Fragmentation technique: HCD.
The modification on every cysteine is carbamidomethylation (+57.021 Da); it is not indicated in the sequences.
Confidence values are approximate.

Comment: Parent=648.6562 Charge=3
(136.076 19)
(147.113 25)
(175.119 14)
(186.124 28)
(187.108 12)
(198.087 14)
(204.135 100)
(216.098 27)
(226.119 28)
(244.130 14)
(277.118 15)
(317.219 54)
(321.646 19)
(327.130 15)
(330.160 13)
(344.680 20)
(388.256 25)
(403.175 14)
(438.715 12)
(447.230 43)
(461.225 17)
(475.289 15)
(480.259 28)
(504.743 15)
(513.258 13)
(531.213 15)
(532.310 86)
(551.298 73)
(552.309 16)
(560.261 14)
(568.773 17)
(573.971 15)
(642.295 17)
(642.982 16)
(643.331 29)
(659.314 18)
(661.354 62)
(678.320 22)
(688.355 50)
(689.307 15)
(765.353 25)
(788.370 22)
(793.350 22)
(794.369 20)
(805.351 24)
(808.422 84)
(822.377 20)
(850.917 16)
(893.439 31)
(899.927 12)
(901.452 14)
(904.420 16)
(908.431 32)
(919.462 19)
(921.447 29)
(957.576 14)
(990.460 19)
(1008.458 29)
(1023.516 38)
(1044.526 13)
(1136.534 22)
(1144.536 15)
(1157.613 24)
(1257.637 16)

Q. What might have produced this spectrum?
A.
1. KDSGRDYVSQFEGSALGK | near certain, 99%

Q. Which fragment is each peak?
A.
147.113 y1
204.135 y2
317.219 y3
388.256 y4
475.289 y5
532.310 y6
661.354 y7
808.422 y8
1023.516 y10
643.331 y12^2+
850.917 y16^2+
908.431 y17^2+
244.130 b2
659.314 b6
330.160 b6^2+
822.377 b7
921.447 b8
461.225 b8^2+
504.743 b9^2+
1136.534 b10
568.773 b10^2+
186.124 y2-H2O
187.108 y2-NH3
919.462 y9-NH3
226.119 b2-H2O
321.646 b6-NH3^2+
805.351 b7-NH3
403.175 b7-NH3^2+
904.420 b8-NH3
990.460 b9-H2O
560.261 b10-NH3^2+
642.982 parent-NH3^3+
198.087 int(SQ-H2O)
216.098 int(SQ)
277.118 int(FE)
136.076 immonium Y

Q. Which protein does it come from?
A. Apolipoprotein A-I (APOA1, P02647), residues 47 to 64.

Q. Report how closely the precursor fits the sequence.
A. theoretical_mz=648.6534; error=+4.3 ppm.